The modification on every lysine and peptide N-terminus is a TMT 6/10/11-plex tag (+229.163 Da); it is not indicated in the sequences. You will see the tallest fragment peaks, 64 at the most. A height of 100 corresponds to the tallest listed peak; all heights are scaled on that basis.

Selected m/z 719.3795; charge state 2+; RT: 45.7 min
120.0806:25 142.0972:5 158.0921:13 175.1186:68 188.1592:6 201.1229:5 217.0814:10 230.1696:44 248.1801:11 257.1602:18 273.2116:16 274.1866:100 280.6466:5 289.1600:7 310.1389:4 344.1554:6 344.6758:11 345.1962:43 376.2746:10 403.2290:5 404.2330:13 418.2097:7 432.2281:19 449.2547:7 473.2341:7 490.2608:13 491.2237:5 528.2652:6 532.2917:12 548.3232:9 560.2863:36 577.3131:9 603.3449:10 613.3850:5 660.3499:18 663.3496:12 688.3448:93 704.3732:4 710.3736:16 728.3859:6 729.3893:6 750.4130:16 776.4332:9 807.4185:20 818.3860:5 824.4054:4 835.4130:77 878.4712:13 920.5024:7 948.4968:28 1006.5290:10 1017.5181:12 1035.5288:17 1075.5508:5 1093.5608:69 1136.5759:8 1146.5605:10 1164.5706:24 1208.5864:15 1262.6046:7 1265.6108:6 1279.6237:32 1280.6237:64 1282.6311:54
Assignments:
274.1866  y2
688.3448  b4
835.4130  b5
1093.5608  y9
175.1186  y1
230.1696  tag ion
345.1962  b1
560.2863  b3
948.4968  b6
120.0806  immonium F
1164.5706  b8
807.4185  a5
432.2281  b2
257.1602  y2-NH3
660.3499  a4
1035.5288  b7
710.3736  p-H2O++
750.4130  y6
158.0921  y1-NH3
404.2330  a2
878.4712  y7
490.2608  y4
532.2917  a3
1017.5181  b7-H2O
603.3449  y5
1006.5290  y8
217.0814  internal-SE
1146.5605  b8-H2O
1136.5759  a8
473.2341  y4-NH3
920.5024  a6
344.1554  internal-SQQ
818.3860  b5-NH3
201.1229  internal-IS
491.2237  internal-SQQF
1075.5508  y9-H2O
403.2290  y3
Top hit: DSQQFISEVR
Probability correct: 99%
Precursor mass error: -1.3 ppm
Intensity explained: 73%
Bonds covered: 9 of 9
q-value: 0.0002

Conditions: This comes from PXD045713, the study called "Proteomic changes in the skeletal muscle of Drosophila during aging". Taxon: Drosophila melanogaster. Experimental condition: run type: fraction series; strain: w1118; material: thorax (skeletal muscle), male; mixed conditions: age 1 week and 8 weeks; fraction: 5. Proteolytic enzyme: trypsin. Acquisition: HCD on Orbitrap Fusion.